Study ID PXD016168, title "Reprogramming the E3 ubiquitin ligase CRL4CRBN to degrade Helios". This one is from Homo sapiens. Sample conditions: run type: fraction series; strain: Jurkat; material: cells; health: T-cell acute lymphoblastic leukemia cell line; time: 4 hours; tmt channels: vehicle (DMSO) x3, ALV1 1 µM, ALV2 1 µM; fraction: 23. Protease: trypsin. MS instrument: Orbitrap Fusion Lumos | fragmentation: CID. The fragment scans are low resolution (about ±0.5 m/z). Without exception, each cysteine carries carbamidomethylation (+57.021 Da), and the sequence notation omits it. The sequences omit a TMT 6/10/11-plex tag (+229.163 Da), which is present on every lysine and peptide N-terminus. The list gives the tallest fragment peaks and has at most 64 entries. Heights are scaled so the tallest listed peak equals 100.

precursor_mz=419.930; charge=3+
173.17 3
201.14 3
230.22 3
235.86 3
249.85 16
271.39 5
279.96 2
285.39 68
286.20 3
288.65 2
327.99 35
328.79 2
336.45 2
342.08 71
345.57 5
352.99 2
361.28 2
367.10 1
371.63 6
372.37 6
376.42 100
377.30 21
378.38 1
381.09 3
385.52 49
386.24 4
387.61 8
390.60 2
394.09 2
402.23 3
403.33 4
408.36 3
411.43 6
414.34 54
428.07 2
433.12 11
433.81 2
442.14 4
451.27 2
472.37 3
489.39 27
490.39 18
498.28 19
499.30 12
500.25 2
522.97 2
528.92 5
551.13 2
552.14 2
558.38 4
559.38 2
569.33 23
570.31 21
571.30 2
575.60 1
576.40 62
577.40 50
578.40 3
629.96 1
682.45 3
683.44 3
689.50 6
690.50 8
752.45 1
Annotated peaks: [(376.42, "y1 or b5-H2O(2+)"), (342.08, "b4(2+)"), (285.39, "b3(2+)"), (576.40, "y3"), (414.34, "parent-H2O(3+)"), (385.52, "b5(2+)"), (489.39, "y2"), (569.33, "b3"), (498.28, "b2"), (249.85, "b2(2+)"), (689.50, "y4"), (558.38, "y3-H2O"), (472.37, "y2-NH3"), (682.45, "b4"), (361.28, "b1")]
Assignment: MHALSLK [firm]
Monoisotopic mass: 1256.7681 Da
Matched intensity: 63%
Protein's organism: Homo sapiens
Measured neutral mass: 1256.768 Da
Order not fixed by the main ion series: L6-K7